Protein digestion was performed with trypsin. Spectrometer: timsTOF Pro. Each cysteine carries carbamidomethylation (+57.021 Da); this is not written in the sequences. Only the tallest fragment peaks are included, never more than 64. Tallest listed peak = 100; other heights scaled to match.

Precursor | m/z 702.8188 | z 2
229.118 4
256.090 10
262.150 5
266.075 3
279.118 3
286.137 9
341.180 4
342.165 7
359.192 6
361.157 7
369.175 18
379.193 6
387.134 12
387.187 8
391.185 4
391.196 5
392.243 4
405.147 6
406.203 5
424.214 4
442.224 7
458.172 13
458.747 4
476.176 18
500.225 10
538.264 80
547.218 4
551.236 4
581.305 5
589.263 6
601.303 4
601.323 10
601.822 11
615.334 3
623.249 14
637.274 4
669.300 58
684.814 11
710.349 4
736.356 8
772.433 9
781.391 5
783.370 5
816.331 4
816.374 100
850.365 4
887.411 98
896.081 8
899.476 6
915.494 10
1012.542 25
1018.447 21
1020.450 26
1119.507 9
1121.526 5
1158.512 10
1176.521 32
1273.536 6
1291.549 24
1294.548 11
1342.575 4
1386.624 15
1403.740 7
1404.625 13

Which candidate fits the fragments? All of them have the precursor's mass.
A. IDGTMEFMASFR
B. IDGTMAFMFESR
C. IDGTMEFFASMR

Choose B, IDGTMAFMFESR. Matching the b and y ions to the spectrum gives 8 for A, 14 for B and 8 for C.

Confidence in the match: 99%
Explained peaks: 262.15 [y2] | 391.20 [y3] | 538.26 [y4] | 669.30 [y5] | 816.37 [y6] | 887.41 [y7] | 1018.45 [y8] | 1119.51 [y9] | 1176.52 [y10] | 1291.55 [y11] | 229.12 [b2] | 286.14 [b3] | 387.19 [b4] | 589.26 [b6] | 1158.51 [y10-H2O] | 1273.54 [y11-H2O] | 637.27 [y11-H2O++] | 369.18 [b4-H2O] | 500.23 [b5-H2O] | 359.19 [a4] | 1404.63 [p] | 279.12 [internal FM] | 361.16 [internal GTMA] | 405.15 [internal DGTM]